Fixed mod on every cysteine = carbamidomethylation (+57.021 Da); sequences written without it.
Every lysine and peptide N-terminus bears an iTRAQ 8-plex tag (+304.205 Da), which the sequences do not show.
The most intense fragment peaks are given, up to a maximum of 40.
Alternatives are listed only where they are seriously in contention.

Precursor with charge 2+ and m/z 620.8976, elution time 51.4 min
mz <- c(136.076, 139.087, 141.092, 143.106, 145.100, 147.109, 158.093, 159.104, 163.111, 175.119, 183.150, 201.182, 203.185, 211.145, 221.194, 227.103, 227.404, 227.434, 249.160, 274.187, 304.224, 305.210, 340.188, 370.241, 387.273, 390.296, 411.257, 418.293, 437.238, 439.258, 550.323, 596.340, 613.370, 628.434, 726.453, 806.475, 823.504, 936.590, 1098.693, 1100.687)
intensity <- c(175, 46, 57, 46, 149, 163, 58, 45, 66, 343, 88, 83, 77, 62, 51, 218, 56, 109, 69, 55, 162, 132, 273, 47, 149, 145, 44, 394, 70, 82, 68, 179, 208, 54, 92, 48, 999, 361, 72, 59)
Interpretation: LPLPELVR
Certainty: 99%
Elemental formula: C51[13C]7H101N14[15N]O14; Calculated mass: 1239.7858 Da; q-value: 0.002; Precursor neutral mass: 1239.781 Da; Residues the ladder does not order: P4-E5
Assignments:
mz,ion
823.504,y7
418.293,b1
175.119,y1
340.188,int(LPE)
227.103,int(PE)
613.370,y5
596.340,y5-17
387.273,y3
726.453,y6
183.150,int(PL-28)
439.258,int(PELV)
437.238,int(PLPE)
550.323,int(PLPEL)
211.145,int(PL)
158.093,y1-17
274.187,y2
628.434,b3
806.475,y7-17
370.241,y3-17

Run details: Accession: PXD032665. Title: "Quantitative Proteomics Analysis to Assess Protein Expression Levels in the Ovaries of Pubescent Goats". The analysed material came from Capra hircus. Sample details: strain: Anhui white goat; material: ovary; itraq mix: prepubertal and pubertal ovaries. Protease used: trypsin. Spectra from Q Exactive HF.